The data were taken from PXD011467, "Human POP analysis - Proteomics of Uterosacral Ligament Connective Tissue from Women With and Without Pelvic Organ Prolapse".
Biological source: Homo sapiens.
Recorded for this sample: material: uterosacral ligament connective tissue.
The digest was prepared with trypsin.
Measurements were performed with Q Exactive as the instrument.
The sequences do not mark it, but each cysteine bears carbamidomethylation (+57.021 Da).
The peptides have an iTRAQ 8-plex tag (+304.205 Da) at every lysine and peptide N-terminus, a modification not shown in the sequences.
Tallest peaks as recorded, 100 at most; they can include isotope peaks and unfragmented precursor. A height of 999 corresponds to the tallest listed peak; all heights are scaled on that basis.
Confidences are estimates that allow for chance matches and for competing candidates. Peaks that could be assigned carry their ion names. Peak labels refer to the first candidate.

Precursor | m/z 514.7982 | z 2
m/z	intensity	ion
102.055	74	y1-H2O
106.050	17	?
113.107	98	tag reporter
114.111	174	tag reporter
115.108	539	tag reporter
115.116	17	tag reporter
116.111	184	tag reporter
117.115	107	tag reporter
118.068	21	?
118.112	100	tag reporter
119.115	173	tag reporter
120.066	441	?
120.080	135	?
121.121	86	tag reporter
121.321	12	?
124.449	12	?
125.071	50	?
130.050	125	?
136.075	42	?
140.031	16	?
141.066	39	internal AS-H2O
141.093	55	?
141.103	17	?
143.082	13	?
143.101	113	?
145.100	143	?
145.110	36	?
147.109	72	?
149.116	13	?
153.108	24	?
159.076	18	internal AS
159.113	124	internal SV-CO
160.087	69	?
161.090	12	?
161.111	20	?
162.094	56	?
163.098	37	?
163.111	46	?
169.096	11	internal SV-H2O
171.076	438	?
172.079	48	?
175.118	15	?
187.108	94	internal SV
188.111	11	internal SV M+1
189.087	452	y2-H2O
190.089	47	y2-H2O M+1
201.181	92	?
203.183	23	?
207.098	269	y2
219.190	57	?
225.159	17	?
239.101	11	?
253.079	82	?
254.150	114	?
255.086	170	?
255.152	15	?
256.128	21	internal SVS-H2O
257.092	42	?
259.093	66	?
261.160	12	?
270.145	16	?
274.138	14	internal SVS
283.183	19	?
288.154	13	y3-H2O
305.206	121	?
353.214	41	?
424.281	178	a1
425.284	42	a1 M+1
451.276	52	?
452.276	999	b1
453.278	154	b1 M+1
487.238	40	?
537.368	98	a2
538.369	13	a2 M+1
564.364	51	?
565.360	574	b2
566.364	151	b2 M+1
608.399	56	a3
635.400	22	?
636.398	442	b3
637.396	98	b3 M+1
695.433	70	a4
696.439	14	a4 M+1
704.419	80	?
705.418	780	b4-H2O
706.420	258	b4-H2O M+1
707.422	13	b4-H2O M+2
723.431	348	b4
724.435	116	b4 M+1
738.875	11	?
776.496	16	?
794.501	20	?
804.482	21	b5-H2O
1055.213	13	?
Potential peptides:
1. FLASVST, probable
Chemical formula: C40[13C]7H77N10[15N]O14
Calculated mass: 1027.5857 Da
Mass error: -3.7 ppm
Backbone bonds with an ion: 5 of 6
Organism: Homo sapiens
Termini: one end was not made by the enzyme
Residues whose order the peaks leave open: S6-T7